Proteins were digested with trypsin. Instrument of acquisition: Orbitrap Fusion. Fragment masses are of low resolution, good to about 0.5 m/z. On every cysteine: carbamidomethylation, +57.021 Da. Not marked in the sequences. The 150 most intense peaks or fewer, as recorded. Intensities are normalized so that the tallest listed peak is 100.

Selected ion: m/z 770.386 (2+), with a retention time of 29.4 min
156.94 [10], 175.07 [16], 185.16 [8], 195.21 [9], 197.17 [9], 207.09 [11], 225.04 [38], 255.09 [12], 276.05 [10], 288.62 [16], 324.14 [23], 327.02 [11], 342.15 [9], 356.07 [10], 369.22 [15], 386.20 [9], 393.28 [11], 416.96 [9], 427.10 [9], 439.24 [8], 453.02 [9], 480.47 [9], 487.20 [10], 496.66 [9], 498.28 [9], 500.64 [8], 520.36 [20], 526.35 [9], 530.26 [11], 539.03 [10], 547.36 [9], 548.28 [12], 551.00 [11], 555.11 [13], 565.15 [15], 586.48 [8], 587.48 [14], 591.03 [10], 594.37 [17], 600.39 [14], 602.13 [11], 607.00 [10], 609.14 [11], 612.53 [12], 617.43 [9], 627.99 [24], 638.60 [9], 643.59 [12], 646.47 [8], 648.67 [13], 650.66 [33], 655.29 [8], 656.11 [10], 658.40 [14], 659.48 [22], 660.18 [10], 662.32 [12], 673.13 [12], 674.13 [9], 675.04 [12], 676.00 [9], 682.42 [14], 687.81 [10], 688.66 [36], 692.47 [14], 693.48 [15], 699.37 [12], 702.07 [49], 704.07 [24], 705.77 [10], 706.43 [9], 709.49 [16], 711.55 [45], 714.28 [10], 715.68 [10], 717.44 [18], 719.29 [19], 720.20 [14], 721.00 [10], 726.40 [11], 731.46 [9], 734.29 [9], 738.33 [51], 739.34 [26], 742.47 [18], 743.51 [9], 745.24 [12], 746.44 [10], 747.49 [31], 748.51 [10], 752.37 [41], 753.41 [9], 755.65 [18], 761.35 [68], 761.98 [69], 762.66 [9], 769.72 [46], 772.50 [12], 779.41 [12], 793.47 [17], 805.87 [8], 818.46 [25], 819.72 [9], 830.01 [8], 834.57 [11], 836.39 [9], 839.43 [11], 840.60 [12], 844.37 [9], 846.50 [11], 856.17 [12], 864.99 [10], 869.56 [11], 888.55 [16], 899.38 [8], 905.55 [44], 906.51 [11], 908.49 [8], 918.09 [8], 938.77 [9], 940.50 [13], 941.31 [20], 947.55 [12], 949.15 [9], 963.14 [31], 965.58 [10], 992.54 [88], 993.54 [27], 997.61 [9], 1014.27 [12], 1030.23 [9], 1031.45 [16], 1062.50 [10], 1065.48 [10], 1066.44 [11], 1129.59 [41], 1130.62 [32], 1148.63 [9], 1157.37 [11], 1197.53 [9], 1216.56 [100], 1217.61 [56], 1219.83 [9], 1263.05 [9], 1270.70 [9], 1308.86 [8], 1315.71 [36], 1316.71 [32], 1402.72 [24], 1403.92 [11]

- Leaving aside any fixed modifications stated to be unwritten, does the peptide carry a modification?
  None.

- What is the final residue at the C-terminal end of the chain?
  That is arginine (R).

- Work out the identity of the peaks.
  175.07 [y1 +R], 386.20 [y3 +NP], 487.20 [y4 +T], 600.39 [y5 +I], 747.49 [y6 +F], 818.46 [y7 +A], 905.55 [y8 +S], 992.54 [y9 +S], 1129.59 [y10 +H], 1216.56 [y11 +S], 1315.71 [y12 +V], 1402.72 [y13 +S], 702.07 [y13^2+], 225.04 [b2 +HS], 324.14 [b3 +V], 548.28 [b5 +SH], 940.50 [b9], 369.22 [y3-17], 207.09 [b2-18], 393.28 [b4-18], 530.26 [b5-18], 197.17 [a2], 761.35 [precursor-18^2+], 748.51 [y6 iso1], 906.51 [y8 iso1], 993.54 [y9 iso1], 1130.62 [y10 iso1], 1217.61 [y11 iso1], 1316.71 [y12 iso1], 1403.92 [y13 iso1]

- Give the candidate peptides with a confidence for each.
  HSVSHSSAFITNPR - 99%

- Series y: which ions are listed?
  y1, y3, y4, y5, y6, y7, y8, y9, y10, y11, y12 and y13.

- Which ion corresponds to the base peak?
  Identity of m/z 1216.56: y11 - the last 11 residues (SHSSAFITNPR), charge 1+.